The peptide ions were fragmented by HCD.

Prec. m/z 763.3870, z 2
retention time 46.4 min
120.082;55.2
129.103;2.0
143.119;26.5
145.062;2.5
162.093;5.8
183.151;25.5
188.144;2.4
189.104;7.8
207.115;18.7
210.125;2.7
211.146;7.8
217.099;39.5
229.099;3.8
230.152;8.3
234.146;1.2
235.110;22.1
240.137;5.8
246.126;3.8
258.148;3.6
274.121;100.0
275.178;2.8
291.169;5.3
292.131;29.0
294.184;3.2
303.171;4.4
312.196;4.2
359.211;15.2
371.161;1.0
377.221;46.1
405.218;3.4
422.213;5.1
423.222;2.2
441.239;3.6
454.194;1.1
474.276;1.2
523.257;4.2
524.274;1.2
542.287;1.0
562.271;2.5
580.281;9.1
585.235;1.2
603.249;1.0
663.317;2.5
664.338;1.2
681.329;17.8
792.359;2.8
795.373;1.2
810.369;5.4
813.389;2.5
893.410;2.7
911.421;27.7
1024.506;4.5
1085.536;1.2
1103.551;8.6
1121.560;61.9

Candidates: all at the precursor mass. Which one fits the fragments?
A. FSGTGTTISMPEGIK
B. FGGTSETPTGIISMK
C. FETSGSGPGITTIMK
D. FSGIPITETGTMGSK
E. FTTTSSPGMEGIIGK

The peptide is FSGIPITETGTMGSK (D).

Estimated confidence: 99%
Identified fragments: {"b3-18": 274.121, "y11": 1121.560, "F immonium": 120.082, "a4": 377.221, "b2-18": 217.099, "b3": 292.131, "y9": 911.421, "int IP-28": 183.151, "b2": 235.110, "a2": 207.115, "y7": 681.329, "y6": 580.281, "y11-18": 1103.551, "int IP": 211.146, "int SGI-18": 240.137, "y8": 810.369, "y3": 291.169, "y4": 422.213, "y10": 1024.506, "int PIT": 312.196, "y5": 523.257, "int PITE": 441.239, "int SGI": 258.148, "b4": 405.218, "int PIT-18": 294.184, "y8-18": 792.359, "y9-18": 893.410, "y6-18": 562.271, "y7-18": 663.317, "int SG": 145.062, "y1-18": 129.103, "y2": 234.146, "int PITET": 542.287}